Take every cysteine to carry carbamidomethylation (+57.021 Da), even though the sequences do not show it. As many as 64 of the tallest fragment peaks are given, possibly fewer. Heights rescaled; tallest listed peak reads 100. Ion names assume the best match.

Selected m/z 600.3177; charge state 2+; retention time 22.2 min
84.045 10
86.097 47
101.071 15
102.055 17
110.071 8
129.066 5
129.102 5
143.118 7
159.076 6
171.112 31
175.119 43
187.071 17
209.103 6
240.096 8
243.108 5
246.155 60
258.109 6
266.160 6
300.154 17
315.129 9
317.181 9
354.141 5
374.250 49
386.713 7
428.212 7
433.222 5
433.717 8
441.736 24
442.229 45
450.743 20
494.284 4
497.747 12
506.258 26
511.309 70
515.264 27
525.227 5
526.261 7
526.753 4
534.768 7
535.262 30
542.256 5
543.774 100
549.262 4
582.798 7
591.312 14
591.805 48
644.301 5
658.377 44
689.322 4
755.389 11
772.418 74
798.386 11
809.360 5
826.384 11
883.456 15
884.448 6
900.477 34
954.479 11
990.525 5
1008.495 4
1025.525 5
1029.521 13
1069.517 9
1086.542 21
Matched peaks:
y1 175.119
y2 246.155
y3 374.250
y4 511.309
y5 658.377
y6 772.418
y6++ 386.713
y7 900.477
y7++ 450.743
y8 1029.521
y8++ 515.264
y9 1086.542
y9++ 543.774
b2 171.112
b3 300.154
b4 428.212
b5 542.256
b6 689.322
b7 826.384
b8 954.479
y4-NH3 494.284
y6-NH3 755.389
y7-NH3 883.456
y7-NH3++ 442.229
y8-H2O++ 506.258
y9-NH3 1069.517
y9-H2O++ 534.768
y9-NH3++ 535.262
b5-NH3 525.227
b7-NH3 809.360
b9-NH3 1008.495
a2 143.118
a7 798.386
p-H2O++ 591.312
p-NH3++ 591.805
internal-GE-CO 159.076
internal-GE 187.071
internal-EQ-H2O 240.096
internal-QN 243.108
internal-EQ 258.109
internal-HK 266.160
internal-GEQ 315.129
imm E-H2O 84.045
imm L/I 86.097
imm Q 101.071
imm E 102.055
imm H 110.071
Peptide call: LGEQNFHKAR (confidence 0.99)
Chemical formula: C52H82N18O15
Precursor mass error: +0.1 ppm
Cleavages seen: 9 of 9
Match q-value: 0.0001
Precursor neutral mass: 1198.621 Da

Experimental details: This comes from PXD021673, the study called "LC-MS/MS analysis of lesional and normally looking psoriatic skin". The sample material stems from Homo sapiens. Conditions of this sample: material: healthy skin; clinical group: healthy volunteer. Proteolytic enzyme: trypsin. Recorded with HCD fragmentation (instrument: Q Exactive).